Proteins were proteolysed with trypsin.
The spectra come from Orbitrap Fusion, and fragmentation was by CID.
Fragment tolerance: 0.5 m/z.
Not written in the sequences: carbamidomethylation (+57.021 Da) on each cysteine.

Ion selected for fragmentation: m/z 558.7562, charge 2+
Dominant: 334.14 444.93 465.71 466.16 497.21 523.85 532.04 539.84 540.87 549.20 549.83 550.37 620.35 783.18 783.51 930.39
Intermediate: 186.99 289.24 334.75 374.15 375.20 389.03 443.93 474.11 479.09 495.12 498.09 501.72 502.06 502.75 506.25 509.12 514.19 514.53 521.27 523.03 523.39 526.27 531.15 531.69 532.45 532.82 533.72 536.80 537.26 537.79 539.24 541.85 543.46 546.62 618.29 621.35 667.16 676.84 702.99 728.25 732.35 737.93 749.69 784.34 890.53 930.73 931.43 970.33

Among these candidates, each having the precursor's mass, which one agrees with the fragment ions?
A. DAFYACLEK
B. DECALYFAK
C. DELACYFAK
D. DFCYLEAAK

Answer: A (DAFYACLEK).

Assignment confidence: secure
Annotation:
b(2)	186.99
b(3)	334.14
y(7) 2+	465.71
b(4)-H2O	479.09
b(4)	497.21
b(4) isotope	498.09
y(4)-H2O	531.15
y(4)	549.20
p-H2O 2+	549.83
y(5)	620.35
y(5) isotope	621.35
b(6)	728.25
y(6)	783.18
y(7)	930.39
b(8)	970.33